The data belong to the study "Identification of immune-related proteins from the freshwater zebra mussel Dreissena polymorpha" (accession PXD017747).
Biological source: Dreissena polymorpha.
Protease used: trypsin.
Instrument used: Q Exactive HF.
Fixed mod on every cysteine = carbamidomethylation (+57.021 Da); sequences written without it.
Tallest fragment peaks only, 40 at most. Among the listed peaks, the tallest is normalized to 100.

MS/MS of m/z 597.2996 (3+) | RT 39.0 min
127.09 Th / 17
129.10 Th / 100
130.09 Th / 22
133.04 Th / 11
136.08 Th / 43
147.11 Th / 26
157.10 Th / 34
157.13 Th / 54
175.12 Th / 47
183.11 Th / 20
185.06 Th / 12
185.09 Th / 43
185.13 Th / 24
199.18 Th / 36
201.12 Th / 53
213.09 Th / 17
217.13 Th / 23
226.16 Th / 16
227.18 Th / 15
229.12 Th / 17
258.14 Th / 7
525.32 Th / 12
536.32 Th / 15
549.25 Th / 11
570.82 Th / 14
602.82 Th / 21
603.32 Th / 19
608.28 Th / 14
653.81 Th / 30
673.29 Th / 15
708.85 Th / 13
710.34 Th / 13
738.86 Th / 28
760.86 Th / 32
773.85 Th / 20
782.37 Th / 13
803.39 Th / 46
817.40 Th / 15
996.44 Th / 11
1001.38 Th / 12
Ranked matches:
* ALEGITTCGEIRGQER, probability 90%
Chemical formula: C72H124N24O27S; Theoretical neutral mass: 1788.8788 Da; Mass error: -1.0 ppm; Share of listed intensity explained: 24%; Protein's organism: Dreissena polymorpha; Precursor neutral mass: 1788.877 Da
Labelled peaks:
127.09 Th / 17 = n/a
129.10 Th / 100 = n/a
130.09 Th / 22 = n/a
133.04 Th / 11 = C(cam) immonium
136.08 Th / 43 = n/a
147.11 Th / 26 = n/a
157.10 Th / 34 = n/a
157.13 Th / 54 = a2
175.12 Th / 47 = y1
183.11 Th / 20 = n/a
185.06 Th / 12 = n/a
185.09 Th / 43 = n/a
185.13 Th / 24 = b2
199.18 Th / 36 = n/a
201.12 Th / 53 = n/a
213.09 Th / 17 = n/a
217.13 Th / 23 = n/a
226.16 Th / 16 = n/a
227.18 Th / 15 = n/a
229.12 Th / 17 = n/a
258.14 Th / 7 = n/a
525.32 Th / 12 = n/a
536.32 Th / 15 = n/a
549.25 Th / 11 = n/a
570.82 Th / 14 = n/a
602.82 Th / 21 = n/a
603.32 Th / 19 = n/a
608.28 Th / 14 = n/a
653.81 Th / 30 = y11²⁺
673.29 Th / 15 = n/a
708.85 Th / 13 = n/a
710.34 Th / 13 = n/a
738.86 Th / 28 = y13²⁺
760.86 Th / 32 = n/a
773.85 Th / 20 = n/a
782.37 Th / 13 = n/a
803.39 Th / 46 = y14²⁺
817.40 Th / 15 = n/a
996.44 Th / 11 = n/a
1001.38 Th / 12 = n/a